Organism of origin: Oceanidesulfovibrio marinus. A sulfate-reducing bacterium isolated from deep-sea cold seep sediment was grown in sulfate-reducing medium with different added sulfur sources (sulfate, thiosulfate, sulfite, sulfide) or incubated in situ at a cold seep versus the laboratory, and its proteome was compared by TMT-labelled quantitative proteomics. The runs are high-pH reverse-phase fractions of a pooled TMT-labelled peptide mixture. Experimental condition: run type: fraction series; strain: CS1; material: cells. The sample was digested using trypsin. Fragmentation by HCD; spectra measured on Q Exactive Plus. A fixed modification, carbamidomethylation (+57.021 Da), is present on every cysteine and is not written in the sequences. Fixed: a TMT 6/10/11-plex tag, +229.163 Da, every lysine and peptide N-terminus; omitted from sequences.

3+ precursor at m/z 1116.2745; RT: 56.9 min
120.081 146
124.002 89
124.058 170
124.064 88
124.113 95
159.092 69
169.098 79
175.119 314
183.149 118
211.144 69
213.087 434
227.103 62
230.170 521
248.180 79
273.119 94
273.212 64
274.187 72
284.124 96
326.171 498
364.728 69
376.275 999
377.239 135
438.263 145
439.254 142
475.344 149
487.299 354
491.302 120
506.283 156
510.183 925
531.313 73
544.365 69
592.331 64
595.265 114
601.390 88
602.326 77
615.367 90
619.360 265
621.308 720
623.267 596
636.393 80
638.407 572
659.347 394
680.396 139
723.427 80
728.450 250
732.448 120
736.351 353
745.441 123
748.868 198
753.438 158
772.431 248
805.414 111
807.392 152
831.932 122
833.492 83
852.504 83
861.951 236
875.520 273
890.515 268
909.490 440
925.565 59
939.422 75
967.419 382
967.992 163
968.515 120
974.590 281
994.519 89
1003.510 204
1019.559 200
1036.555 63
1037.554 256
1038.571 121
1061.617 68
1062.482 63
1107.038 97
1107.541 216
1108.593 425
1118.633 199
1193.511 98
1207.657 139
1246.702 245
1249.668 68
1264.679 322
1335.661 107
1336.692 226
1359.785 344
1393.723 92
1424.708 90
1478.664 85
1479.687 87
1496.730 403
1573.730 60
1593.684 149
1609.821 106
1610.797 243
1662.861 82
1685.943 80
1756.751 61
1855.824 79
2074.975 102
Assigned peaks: 376.275 is y1 +K, 491.302 is y2 +D, 619.360 is y3 +Q, 732.448 is y4 +I, 833.492 is y5 +T, 890.515 is y6 +G, 1019.559 is y7 +E, 1249.668 is y9 +MV, 1336.692 is y10 +S, 1393.723 is y11 +G, 1662.861 is y14 +PAT, 831.932 is y14++, 994.519 is y17++ +PID, 615.367 is b4, 728.450 is b5 +L, 875.520 is b6 +F, 974.590 is b7 +V, 1061.617 is b8 +S, 1118.633 is b9 +G, 1246.702 is b10 +Q, 1359.785 is b11 +L, 273.119 is SGQ internal, 284.124 is DPA internal, 326.171 is PID internal, 439.254 is LPID internal, 120.081 is imm F, 230.170 is intact tag
Rank 1: TGNLLFVSGQLPIDPATGSMVEGTIQDK, near certain
Modified residues: only the fixed ones
Calculated monoisotopic mass: 3345.7896 Da
Error: +3.6 ppm
Explained intensity: 31%
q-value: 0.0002
Residues whose order the peaks leave open: T1-L4, P12-D14, P15-T17, M20-V21